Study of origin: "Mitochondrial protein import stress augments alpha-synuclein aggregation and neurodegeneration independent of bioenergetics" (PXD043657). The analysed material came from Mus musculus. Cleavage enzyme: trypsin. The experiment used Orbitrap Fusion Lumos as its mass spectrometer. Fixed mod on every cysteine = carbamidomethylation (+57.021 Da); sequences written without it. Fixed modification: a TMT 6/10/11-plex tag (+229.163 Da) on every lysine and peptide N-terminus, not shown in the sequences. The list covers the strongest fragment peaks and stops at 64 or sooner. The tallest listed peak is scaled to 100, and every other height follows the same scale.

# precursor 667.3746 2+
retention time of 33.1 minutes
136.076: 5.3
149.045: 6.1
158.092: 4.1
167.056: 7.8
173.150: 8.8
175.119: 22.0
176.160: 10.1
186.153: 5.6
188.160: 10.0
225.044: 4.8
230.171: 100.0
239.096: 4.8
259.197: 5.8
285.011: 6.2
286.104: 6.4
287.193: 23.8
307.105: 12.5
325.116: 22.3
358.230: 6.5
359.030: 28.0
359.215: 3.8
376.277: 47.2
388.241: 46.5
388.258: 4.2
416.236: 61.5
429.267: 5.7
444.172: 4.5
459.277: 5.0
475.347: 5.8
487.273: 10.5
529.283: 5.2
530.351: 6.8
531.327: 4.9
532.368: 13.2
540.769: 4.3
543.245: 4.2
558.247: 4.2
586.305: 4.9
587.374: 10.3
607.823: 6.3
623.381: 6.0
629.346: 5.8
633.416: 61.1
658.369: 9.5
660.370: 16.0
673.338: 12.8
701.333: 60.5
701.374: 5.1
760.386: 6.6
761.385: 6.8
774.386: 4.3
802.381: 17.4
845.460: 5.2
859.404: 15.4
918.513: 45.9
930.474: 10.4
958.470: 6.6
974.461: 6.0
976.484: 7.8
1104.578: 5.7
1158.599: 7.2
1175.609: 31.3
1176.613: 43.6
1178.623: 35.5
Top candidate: GEP[+15.9949]GDTGVK
P(correct): 90%
Close rivals: nothing close
PTMs: oxidation on P3
Molecular formula: C51[13C]8H98N12[15N]2O20
Precursor error: +4.2 ppm
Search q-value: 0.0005
Protein's organism: Mus musculus
Neutral mass: 1332.735 Da
Order not fixed by the main ion series: none
Peaks accounted for:
136.076: 5.3 ?
149.045: 6.1 ?
158.092: 4.1 ?
167.056: 7.8 ?
173.150: 8.8 ?
175.119: 22.0 ?
176.160: 10.1 ?
186.153: 5.6 ?
188.160: 10.0 ?
225.044: 4.8 ?
230.171: 100.0 whole tag
239.096: 4.8 ?
259.197: 5.8 a1
285.011: 6.2 ?
286.104: 6.4 P[+15.9949]GD internal
287.193: 23.8 b1
307.105: 12.5 ?
325.116: 22.3 ?
358.230: 6.5 ?
359.030: 28.0 ?
359.215: 3.8 ?
376.277: 47.2 y1
388.241: 46.5 a2
388.258: 4.2 ?
416.236: 61.5 b2
429.267: 5.7 ?
444.172: 4.5 P[+15.9949]GDTG internal
459.277: 5.0 ?
475.347: 5.8 y2
487.273: 10.5 ?
529.283: 5.2 b3
530.351: 6.8 ?
531.327: 4.9 ?
532.368: 13.2 y3
540.769: 4.3 ?
543.245: 4.2 P[+15.9949]GDTGV internal
558.247: 4.2 ?
586.305: 4.9 b4
587.374: 10.3 ?
607.823: 6.3 ?
623.381: 6.0 ?
629.346: 5.8 ?
633.416: 61.1 y4
658.369: 9.5 p-H2O^2+
660.370: 16.0 ?
673.338: 12.8 a5
701.333: 60.5 b5
701.374: 5.1 ?
760.386: 6.6 ?
761.385: 6.8 ?
774.386: 4.3 a6
802.381: 17.4 b6
845.460: 5.2 ?
859.404: 15.4 b7
918.513: 45.9 y7
930.474: 10.4 a8
958.470: 6.6 b8
974.461: 6.0 ?
976.484: 7.8 ?
1104.578: 5.7 ?
1158.599: 7.2 ?
1175.609: 31.3 ?
1176.613: 43.6 ?
1178.623: 35.5 ?